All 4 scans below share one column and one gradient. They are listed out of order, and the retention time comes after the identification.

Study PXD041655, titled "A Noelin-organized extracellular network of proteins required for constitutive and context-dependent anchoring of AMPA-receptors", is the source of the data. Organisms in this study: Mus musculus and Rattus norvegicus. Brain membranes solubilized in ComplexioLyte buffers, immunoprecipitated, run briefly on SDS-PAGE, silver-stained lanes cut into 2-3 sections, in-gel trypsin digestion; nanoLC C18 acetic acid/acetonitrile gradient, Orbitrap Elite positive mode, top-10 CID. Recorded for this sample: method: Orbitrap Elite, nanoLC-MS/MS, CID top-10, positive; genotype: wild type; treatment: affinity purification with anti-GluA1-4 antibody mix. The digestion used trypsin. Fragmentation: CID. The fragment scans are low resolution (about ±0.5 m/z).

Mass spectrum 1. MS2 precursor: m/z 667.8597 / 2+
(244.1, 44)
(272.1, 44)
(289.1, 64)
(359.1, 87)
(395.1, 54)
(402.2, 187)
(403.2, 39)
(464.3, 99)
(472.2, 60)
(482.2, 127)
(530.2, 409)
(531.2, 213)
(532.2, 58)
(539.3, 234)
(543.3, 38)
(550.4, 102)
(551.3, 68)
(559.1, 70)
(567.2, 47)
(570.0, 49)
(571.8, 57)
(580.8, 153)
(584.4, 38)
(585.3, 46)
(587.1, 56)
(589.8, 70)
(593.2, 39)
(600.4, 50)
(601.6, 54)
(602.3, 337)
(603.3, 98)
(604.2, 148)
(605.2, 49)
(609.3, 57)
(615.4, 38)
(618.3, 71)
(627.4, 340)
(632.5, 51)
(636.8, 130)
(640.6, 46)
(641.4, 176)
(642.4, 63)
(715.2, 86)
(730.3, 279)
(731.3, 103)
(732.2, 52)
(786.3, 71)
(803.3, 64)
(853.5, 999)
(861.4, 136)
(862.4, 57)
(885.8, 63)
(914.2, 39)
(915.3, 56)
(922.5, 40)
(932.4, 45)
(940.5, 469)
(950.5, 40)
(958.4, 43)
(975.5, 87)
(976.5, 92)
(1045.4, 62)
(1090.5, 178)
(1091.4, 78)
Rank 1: VGTHSPNGLLSPR (confidence 99%)
Fragment matches: 853.5 = y8; 940.5 = y9; 530.2 = y10-H2O 2+; 539.3 = y10 2+; 580.8 = b12 2+ or y11-H2O 2+; 482.2 = b5; 464.3 = b5-H2O; 976.5 = b10; 359.1 = y3; 618.3 = y12 2+; 589.8 = y11 2+; 1045.4 = b11-H2O; 472.2 = y4; 395.1 = b4; 585.3 = y5; 272.1 = y2; 958.4 = b10-H2O; 922.5 = y9-H2O
RT: 31.8 min

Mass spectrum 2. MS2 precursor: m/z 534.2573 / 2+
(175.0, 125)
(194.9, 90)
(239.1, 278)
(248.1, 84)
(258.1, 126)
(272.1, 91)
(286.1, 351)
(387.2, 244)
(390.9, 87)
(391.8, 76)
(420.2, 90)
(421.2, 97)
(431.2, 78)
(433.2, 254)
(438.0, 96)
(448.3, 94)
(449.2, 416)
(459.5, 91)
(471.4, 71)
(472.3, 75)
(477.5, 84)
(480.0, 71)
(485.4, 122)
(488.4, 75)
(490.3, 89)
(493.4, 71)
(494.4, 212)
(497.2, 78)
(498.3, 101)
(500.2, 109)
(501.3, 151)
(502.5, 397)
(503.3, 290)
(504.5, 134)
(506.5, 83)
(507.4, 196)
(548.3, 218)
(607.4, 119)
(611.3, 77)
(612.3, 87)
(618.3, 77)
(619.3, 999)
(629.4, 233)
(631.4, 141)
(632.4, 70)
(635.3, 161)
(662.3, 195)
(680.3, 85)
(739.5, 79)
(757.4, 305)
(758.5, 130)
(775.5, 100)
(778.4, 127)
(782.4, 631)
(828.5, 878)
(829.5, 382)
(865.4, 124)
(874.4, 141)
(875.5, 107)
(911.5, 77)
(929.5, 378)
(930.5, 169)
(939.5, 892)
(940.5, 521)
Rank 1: DGLYVSSNGR (confidence 99%)
Fragment matches: 619.3 = y6; 782.4 = y7; 449.2 = b4; 286.1 = b3; 433.2 = y4; 548.3 = b5; 635.3 = b6; 258.1 = a3; 175.0 = y1; 865.4 = a9; 421.2 = a4; 448.3 = y8 2+; 431.2 = b4-H2O; 618.3 = b6-NH3
RT: 29.2 min

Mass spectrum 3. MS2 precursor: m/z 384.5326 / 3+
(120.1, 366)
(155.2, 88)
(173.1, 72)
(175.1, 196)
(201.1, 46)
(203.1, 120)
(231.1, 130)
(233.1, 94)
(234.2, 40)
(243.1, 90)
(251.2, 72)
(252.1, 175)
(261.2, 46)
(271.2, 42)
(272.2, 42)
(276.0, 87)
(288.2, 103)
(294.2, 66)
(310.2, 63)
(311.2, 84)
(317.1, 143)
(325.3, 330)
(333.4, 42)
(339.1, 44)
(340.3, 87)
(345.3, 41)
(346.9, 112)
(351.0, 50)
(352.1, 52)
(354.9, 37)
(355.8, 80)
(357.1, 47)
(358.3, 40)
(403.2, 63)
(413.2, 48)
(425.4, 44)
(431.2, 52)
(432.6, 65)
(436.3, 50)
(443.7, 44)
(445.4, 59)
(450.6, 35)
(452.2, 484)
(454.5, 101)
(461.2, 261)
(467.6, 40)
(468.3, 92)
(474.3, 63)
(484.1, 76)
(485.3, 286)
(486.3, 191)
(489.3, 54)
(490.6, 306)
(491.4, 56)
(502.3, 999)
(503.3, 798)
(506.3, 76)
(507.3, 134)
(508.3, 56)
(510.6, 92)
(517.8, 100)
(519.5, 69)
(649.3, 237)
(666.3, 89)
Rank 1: VMAEAFQSLR (confidence 99%)
Fragment matches: 502.3 = b5; 503.3 = y4; 452.2 = y8-H2O 2+; 120.1 = immonium F; 325.3 = b6 2+; 485.3 = y4-H2O; 461.2 = y8 2+; 649.3 = b6; 175.1 = y1; 231.1 = b2; 203.1 = a2; 288.2 = y2; 517.8 = y9-H2O 2+; 431.2 = b4; 413.2 = b4-H2O; 271.2 = y2-NH3
RT: 47.1 min

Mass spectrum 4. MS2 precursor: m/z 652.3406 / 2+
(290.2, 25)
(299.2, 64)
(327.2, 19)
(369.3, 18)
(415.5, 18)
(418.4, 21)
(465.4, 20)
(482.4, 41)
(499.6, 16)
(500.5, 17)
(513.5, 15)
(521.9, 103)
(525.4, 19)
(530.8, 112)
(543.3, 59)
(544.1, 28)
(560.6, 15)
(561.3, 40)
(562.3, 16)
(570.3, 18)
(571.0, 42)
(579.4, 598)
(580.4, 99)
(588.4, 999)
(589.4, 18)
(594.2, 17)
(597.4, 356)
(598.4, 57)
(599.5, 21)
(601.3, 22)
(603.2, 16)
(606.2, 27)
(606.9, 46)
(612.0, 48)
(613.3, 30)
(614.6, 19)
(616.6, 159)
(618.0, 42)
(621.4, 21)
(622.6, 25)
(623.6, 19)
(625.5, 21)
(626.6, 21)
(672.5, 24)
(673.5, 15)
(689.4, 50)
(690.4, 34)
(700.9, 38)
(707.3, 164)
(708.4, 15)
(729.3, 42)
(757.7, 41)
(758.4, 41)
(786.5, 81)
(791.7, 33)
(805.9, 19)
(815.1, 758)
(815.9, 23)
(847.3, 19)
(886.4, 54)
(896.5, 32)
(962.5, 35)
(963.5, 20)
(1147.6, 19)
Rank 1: RVILDC(cam)ERDK (confidence 99%)
Fragment matches: 579.4 = b5-H2O or b9 2+; 597.4 = b5; 707.3 = y5; 521.9 = b8 2+; 598.4 = b5 isotope; 886.4 = b7; 689.4 = y5-H2O; 482.4 = b4; 418.4 = y3; 465.4 = b4-NH3; 708.4 = y5 isotope
RT: 22.2 min